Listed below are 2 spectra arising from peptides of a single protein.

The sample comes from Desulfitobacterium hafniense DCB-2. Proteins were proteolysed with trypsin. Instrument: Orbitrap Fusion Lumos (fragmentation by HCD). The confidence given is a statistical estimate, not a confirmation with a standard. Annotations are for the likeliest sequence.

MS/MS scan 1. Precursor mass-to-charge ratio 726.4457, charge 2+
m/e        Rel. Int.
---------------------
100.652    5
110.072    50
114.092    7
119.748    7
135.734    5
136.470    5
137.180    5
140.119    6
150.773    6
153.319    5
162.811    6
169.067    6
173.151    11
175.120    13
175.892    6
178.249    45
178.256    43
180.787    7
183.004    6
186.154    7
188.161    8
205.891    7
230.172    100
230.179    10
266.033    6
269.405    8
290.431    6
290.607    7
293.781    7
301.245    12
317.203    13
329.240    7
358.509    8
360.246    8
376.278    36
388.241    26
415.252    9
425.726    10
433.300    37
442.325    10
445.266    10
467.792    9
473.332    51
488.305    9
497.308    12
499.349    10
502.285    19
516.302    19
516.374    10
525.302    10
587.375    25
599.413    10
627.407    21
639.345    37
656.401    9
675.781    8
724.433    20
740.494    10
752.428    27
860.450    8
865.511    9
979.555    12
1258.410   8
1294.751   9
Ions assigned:
230.17,tag ion
473.33,y2
110.07,H immonium
639.35,b4
376.28,y1
752.43,b5
388.24,b2
587.38,y3
724.43,a5
317.20,b1
497.31,a3
979.56,b7
525.30,b3
865.51,b6
360.25,a2
ID: (tmt)-SAHNILNPK(tmt) (99%)

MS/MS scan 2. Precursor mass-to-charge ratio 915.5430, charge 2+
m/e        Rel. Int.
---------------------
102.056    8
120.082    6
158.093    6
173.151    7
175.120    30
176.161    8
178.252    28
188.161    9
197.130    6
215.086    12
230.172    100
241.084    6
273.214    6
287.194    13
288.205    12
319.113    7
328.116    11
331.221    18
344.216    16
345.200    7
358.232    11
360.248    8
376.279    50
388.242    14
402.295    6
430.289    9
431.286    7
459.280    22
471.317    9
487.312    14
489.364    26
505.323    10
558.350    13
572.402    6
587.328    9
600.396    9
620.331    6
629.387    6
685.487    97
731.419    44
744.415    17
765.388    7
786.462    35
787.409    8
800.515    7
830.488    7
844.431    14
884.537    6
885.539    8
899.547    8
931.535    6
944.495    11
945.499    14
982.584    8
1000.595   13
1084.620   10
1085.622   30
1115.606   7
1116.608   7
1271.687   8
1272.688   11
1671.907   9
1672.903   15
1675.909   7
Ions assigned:
230.17,tag ion
376.28,y1
731.42,y4
786.46,b6
331.22,b1
487.31,b3
1000.60,b8
505.32,y2
430.29,b2
600.40,b4
982.58,b8-H2O
899.55,b7
102.06,E immonium
830.49,y5
931.54,y6
572.40,a4
402.30,a2
ID: (tmt)-TVGLADITVPEEK(tmt) (99%)

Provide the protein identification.
DNA-directed RNA polymerase subunit beta' (rpoC, Q250N9).

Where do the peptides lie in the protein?
SAHNILNPK (481-489), TVGLADITVPEEK (619-631).

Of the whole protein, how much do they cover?
22 of 1161 residues, which is 2%.